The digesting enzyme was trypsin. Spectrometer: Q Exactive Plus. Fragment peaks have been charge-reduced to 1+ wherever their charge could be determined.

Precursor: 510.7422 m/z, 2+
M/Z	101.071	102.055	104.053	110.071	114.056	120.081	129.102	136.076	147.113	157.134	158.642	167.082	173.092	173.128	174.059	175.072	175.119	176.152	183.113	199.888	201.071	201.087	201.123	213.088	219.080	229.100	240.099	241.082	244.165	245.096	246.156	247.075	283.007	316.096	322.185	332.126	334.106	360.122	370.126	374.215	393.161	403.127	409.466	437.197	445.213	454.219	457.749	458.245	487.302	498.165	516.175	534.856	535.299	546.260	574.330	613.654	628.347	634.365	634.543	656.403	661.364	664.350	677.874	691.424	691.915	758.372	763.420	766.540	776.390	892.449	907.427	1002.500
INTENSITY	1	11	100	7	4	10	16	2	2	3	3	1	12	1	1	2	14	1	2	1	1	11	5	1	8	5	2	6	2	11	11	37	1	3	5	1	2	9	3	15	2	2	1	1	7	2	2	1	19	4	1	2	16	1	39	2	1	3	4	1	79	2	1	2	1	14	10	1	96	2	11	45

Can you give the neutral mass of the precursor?
It is 1019.470 Da, since (m/z − 1.00728) × 2 gives that value.

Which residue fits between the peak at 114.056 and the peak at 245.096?
The gap is 131.040, which matches methionine (M), residue mass 131.040.

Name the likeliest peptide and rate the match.
[+42.0106]-AMDSSLQAR, near certain, 99%

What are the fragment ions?
104.053 -> Imm-M, 776.390 -> y7, 661.364 -> y6, 574.330 -> y5, 247.075 -> MD internal, 487.302 -> y4, 374.215 -> y3, 758.372 -> y7-H2O, 175.119 -> y1, 246.156 -> y2, 245.096 -> b2, 907.427 -> y8, 360.122 -> b3, 219.080 -> MD-CO internal, 445.213 -> y8-H2O++, 201.123 -> SL internal, 114.056 -> b1, 316.096 -> MDS-H2O internal, 454.219 -> y8++, 175.072 -> SS internal, 334.106 -> MDS internal, 183.113 -> SL-H2O internal, 516.175 -> b5-H2O, 332.126 -> a3, 101.071 -> Imm-Q, 173.128 -> SL-CO internal

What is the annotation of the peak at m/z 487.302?
The ion y4 gives the peak at m/z 487.302; it corresponds to the last 4 residues (LQAR), charge 1+.